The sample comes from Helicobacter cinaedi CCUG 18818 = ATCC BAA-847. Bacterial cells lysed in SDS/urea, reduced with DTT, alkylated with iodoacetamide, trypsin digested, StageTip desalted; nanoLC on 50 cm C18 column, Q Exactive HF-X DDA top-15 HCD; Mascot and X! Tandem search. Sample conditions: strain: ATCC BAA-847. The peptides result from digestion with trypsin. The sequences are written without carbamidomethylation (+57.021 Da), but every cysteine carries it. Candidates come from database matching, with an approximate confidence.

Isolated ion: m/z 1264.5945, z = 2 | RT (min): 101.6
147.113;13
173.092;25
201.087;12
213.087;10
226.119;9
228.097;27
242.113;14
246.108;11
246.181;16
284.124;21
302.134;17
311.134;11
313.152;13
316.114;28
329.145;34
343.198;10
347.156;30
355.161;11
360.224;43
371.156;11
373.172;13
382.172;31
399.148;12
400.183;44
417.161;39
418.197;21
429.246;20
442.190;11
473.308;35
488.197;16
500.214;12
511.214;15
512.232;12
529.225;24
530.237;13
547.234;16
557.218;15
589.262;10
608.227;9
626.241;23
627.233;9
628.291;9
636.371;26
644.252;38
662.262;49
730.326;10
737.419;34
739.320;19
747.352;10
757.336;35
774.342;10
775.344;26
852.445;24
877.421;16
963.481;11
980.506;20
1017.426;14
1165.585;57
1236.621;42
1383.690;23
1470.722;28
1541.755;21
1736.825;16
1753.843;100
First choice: SSATAEDLPDASFAGQQDTYLNVK - firm
Modifications: none
Molecular formula: C108H166N28O42
Share of listed intensity explained: 77%
Bond coverage: 19 of 23
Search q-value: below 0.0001
Protein match: Phosphoenolpyruvate synthase (ppsA, A0AAI8QG50)
Protein's organism: Helicobacter cinaedi
Order not fixed by the main ion series: S1-A3, P9-D10, G15-Q16
Fragment matches:
147.113;13 y1
173.092;25 internal AT
201.087;12 internal AE
213.087;10 internal PD
226.119;9 unknown
228.097;27 b3-H2O
242.113;14 unknown
246.108;11 b3
246.181;16 y2
284.124;21 internal PDA
302.134;17 internal TAE
311.134;11 unknown
313.152;13 unknown
316.114;28 internal AED
329.145;34 b4-H2O
343.198;10 y3-NH3
347.156;30 b4
355.161;11 unknown
360.224;43 y3
371.156;11 internal PDAS
373.172;13 internal ATAE
382.172;31 unknown
399.148;12 unknown
400.183;44 b5-H2O
417.161;39 internal TAED
418.197;21 b5
429.246;20 unknown
442.190;11 unknown
473.308;35 y4
488.197;16 unknown
500.214;12 unknown
511.214;15 unknown
512.232;12 unknown
529.225;24 b6-H2O
530.237;13 unknown
547.234;16 b6
557.218;15 unknown
589.262;10 internal PDASFA
608.227;9 unknown
626.241;23 unknown
627.233;9 unknown
628.291;9 unknown
636.371;26 y5
644.252;38 b7-H2O
662.262;49 b7
730.326;10 unknown
737.419;34 y6
739.320;19 unknown
747.352;10 a8
757.336;35 b8-H2O
774.342;10 unknown
775.344;26 b8
852.445;24 y7
877.421;16 y16^2
963.481;11 y8-NH3
980.506;20 y8
1017.426;14 unknown
1165.585;57 y10
1236.621;42 y11
1383.690;23 y12
1470.722;28 y13
1541.755;21 y14
1736.825;16 y16-NH3
1753.843;100 y16